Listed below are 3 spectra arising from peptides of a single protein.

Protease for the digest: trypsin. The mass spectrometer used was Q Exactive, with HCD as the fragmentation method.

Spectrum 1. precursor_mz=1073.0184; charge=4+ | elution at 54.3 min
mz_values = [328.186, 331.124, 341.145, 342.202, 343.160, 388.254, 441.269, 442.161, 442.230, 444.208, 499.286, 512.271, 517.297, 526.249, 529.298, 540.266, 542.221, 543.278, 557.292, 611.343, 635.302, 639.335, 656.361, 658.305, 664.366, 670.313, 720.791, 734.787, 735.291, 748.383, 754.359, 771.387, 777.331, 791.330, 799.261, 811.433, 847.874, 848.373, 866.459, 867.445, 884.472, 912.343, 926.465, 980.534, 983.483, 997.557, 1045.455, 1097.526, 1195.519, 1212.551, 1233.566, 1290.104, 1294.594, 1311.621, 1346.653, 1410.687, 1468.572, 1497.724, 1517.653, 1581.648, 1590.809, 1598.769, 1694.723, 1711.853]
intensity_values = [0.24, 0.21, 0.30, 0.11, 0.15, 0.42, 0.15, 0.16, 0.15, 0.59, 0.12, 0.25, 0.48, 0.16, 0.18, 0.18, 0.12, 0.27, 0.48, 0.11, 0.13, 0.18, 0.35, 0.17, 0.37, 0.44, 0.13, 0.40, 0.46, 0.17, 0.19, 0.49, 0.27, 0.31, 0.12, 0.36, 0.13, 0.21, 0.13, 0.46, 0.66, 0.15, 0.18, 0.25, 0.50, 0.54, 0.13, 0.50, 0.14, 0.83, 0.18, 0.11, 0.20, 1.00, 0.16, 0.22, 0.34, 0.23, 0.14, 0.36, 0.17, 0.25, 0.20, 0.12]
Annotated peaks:
  388.254 y3
  517.297 y4
  664.366 y5
  811.433 y6
  926.465 y7
  983.483 y8
  1097.526 y9
  1212.551 y10
  1311.621 y11
  1410.687 y12
  1497.724 y13
  1598.769 y14
  1711.853 y15
  444.208 b4
  557.292 b5
  656.361 b6
  771.387 b7
  884.472 b8
  997.557 b9
  499.286 y4-H2O
  1195.519 y10-NH3
  1294.594 y11-NH3
  540.266 b5-NH3
  639.335 b6-NH3
  754.359 b7-NH3
  866.459 b8-H2O
  867.445 b8-NH3
  980.534 b9-NH3
  529.298 a5
  328.186 LVD internal
  331.124 TDN internal
  341.145 PQD internal
  342.202 DII internal
  343.160 DNL internal
  441.269 LVDI internal
  442.230 DNLV internal
  542.221 PQDSN internal
  670.313 PQDSNK internal
  799.261 PYDM[Oxidation]M[Oxidation]E internal
Call: ITDNLVDIIPQDSNKPYDM[Oxidation]M[Oxidation]EIITSVVDNGDFFEIQK
Confidence in the match: confident, 99%

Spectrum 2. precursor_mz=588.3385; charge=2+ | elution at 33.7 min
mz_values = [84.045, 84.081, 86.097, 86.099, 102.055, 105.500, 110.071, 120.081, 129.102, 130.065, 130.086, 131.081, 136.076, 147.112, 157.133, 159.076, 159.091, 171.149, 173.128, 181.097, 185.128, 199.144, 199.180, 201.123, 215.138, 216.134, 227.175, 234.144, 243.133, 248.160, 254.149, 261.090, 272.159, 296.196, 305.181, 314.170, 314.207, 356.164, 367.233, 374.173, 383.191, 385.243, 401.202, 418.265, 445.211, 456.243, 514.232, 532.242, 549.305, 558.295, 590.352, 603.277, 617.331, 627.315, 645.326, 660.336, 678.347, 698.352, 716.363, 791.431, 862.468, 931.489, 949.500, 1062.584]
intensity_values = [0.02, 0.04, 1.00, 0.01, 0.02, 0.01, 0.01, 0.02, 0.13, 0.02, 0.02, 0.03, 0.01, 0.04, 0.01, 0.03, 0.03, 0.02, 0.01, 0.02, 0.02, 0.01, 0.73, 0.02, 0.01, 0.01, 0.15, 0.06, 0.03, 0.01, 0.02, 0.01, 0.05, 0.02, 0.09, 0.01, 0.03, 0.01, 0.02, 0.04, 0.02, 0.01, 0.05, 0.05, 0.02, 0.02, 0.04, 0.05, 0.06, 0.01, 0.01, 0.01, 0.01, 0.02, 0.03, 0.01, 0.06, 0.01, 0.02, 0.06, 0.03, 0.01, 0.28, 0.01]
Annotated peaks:
  147.112 y1
  234.144 y2
  305.181 y3
  418.265 y4
  549.305 y5
  678.347 y6
  791.431 y7
  862.468 y8
  949.500 y9
  1062.584 y10
  227.175 b2
  314.207 b3
  385.243 b4
  129.102 y1-H2O
  130.086 y1-NH3
  216.134 y2-H2O
  660.336 y6-H2O
  931.489 y9-H2O
  296.196 b3-H2O
  367.233 b4-H2O
  199.180 a2
  131.081 SA-CO internal
  157.133 AL-CO internal
  159.076 SA internal
  173.128 IS-CO internal
  185.128 AL internal
  201.123 IS internal
  215.138 LE-CO internal
  243.133 LE internal
  254.149 ISA-H2O internal
  261.090 EM internal
  272.159 ISA internal
  314.170 ALE internal
  356.164 LEM-H2O internal
  374.173 LEM internal
  401.202 SALE internal
  445.211 ALEM internal
  84.045 imm E-H2O
  84.081 imm K-NH3
  86.097 imm L/I
  102.055 imm E
Call: LISALEMLASK
Confidence in the match: confident, 99%

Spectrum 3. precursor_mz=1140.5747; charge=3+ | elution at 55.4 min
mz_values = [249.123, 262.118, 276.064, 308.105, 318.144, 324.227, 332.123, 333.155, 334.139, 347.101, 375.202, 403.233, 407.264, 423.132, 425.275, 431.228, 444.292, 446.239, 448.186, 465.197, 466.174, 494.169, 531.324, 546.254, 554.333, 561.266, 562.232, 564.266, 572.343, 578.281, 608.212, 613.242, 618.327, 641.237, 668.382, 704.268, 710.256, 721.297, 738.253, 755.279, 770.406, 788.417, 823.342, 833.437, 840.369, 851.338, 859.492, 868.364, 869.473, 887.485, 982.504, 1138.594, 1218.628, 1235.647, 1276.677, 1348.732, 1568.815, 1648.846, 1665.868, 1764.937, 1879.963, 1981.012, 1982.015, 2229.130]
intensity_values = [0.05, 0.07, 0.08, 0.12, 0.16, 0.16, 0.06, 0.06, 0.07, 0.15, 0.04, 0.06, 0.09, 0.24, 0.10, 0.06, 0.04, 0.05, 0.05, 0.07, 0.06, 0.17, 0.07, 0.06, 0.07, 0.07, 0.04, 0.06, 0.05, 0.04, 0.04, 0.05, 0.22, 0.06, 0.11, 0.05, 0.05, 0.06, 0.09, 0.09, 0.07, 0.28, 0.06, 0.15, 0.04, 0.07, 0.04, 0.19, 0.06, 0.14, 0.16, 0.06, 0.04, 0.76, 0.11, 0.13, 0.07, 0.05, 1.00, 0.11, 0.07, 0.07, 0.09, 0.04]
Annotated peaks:
  444.292 y4
  531.324 y5
  668.382 y6
  982.504 y9
  1138.594 y11
  1235.647 y12
  618.327 y12^2
  1348.732 y13
  1568.815 y15
  1665.868 y16
  833.437 y16^2
  1764.937 y17
  1879.963 y18
  1981.012 y19
  2229.130 y21
  1276.677 y24^2
  308.105 b2
  423.132 b3
  494.169 b4
  641.237 b5
  755.279 b6
  868.364 b7
  1218.628 y12-NH3
  1648.846 y16-NH3
  738.253 b6-NH3
  851.338 b7-NH3
  466.174 a4
  613.242 a5
  840.369 a7
  249.123 TF internal
  262.118 FN internal
  276.064 C[Carbamidomethyl]D internal
  318.144 PGY internal
  324.227 IPI internal
  333.155 AFN internal
  334.139 DAF internal
  347.101 C[Carbamidomethyl]DA internal
  375.202 FNI internal
  425.275 PIIT internal
  431.228 PGYL internal
  446.239 AFNI internal
  465.197 TFTD internal
  572.343 PIITF internal
  1982.015 y19+i
Call: FC[Carbamidomethyl]DAFNIPIITFTDVPGYLPGVGQEHSGVIR
Confidence in the match: confident, 99%

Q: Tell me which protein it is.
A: Carboxyl transferase (Cthe_0699, A3DDA5, Acetivibrio thermocellus).

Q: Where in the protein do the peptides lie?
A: ITDNLVDIIPQDSNKPYDMMEIITSVVDNGDFFEIQK (267-303), FCDAFNIPIITFTDVPGYLPGVGQEHSGVIR (349-379), LISALEMLASK (492-502).

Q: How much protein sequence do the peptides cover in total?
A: Residue count: 79 covered of 516 total (15%).